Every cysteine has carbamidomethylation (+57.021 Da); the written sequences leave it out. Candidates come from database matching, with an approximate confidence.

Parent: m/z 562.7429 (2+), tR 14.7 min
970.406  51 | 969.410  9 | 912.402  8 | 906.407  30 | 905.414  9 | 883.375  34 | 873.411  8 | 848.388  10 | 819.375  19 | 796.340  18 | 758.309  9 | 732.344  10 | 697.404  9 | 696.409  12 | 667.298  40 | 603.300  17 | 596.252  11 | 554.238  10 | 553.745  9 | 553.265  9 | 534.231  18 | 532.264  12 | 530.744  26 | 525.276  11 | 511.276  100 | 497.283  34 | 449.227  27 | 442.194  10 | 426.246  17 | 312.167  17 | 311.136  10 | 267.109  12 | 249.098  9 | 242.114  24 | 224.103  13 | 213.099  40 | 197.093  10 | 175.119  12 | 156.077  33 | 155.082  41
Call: GPSSEAM(ox)HVGH
Reliability: 99%
Precursor error: -0.4 ppm | Matched intensity: 65% | Protein match: Tryptophan--tRNA ligase, cytoplasmic (WARS1, P23381) | Position in protein: 163-173 | Taxon: Homo sapiens | Neutral mass: 1123.471 Da | Residues the ladder does not order: A6-M7
Annotation: 970.406 = y(9) | 155.082 = b(2) | 213.099 = y(2) | 667.298 = y(6) | 883.375 = y(8) | 156.077 = y(1) | 906.407 = y(9)-CH4SO | 449.227 = y(4) | 530.744 = prec-CH4SO^2 | 242.114 = b(3) | 819.375 = y(8)-CH4SO | 796.340 = y(7) | 534.231 = y(10)^2 | 603.300 = y(6)-CH4SO | 312.167 = y(3) | 224.103 = b(3)-H2O | 532.264 = y(5)-CH4SO | 311.136 = b(4)-H2O | 848.388 = b(9)-CH4SO | 442.194 = y(8)^2 | 732.344 = y(7)-CH4SO | 969.410 = b(10) | 553.745 = prec-H2O^2 | 905.414 = b(10)-CH4SO

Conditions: The analysed material came from Homo sapiens. Recorded for this sample: run type: fraction series; strain: Jurkat; material: cell lysate; extract: ubiquitinated peptides (COFRADIC enrichment); method: Q Exactive. Fragmentation used: HCD.